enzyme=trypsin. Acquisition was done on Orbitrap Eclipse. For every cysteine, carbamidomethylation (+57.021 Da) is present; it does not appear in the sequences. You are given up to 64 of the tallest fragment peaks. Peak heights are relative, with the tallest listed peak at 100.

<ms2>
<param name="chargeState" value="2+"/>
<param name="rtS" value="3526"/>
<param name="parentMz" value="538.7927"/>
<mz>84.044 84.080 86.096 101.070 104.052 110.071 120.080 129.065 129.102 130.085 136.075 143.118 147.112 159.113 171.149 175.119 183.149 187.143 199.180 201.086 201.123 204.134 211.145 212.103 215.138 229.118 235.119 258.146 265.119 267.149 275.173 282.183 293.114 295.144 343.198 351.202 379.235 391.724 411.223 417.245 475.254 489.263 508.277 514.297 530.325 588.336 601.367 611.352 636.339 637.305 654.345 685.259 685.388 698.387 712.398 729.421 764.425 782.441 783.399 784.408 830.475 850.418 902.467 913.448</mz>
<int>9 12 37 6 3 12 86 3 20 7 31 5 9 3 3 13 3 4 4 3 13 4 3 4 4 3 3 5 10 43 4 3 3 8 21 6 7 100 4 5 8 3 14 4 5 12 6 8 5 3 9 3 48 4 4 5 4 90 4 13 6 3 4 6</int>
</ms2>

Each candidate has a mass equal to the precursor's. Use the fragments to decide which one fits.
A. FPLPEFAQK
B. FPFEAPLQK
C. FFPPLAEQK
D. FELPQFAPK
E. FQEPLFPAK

Pick C, FFPPLAEQK.

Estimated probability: 0.99
What each peak is:
84.04,E-H2O immonium
84.08,K-NH3 immonium
86.10,L/I immonium
101.07,Q immonium
120.08,F immonium
129.10,y1-H2O
130.09,y1-NH3
147.11,y1
183.15,int(PL-CO)
201.09,int(AE)
211.15,int(PL)
258.15,y2-NH3
267.15,a2
275.17,y2
282.18,int(PLA)
295.14,b2
343.20,y6²⁺
379.24,int(PPLA)
391.72,y7²⁺
411.22,int(PLAE)
475.25,y4
508.28,int(PPLAE)
588.34,y5
636.34,int(PPLAEQ)
685.39,y6
764.43,y7-H2O
782.44,y7
784.41,b7-H2O
913.45,b8-NH3